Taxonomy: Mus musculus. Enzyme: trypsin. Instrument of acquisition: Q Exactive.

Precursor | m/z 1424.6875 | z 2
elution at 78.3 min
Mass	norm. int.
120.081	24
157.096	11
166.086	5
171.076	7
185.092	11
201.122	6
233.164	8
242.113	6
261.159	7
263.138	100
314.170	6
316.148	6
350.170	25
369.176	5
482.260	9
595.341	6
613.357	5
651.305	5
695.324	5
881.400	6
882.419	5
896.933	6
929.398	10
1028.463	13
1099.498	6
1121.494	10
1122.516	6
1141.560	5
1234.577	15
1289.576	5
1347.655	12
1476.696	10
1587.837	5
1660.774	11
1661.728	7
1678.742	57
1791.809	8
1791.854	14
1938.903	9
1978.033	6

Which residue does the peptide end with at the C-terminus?
Phenylalanine, F.

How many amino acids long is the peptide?
It has 25 residues.

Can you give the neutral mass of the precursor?
The value is 2847.360 Da, the product of (m/z − 1.00728) and 2.

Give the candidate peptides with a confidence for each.
1. LFDQFFGEHLLESDLFSTATSLSPF [firm]

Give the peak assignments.
ion	m/z
imm F	120.081
int. SP-28	157.096
y_1	166.086
int. SP	185.092
int. SL	201.122
a_2	233.164
b_2	261.159
y_2	263.138
int. SDL	316.148
y_3	350.170
b_5	651.305
b_19^2	1099.498
b_9	1121.494
b_10	1234.577
b_11	1347.655
b_12	1476.696
b_14-18	1660.774
b_14-17	1661.728
b_14	1678.742
b_15	1791.854
b_16	1938.903

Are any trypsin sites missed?
Zero missed sites.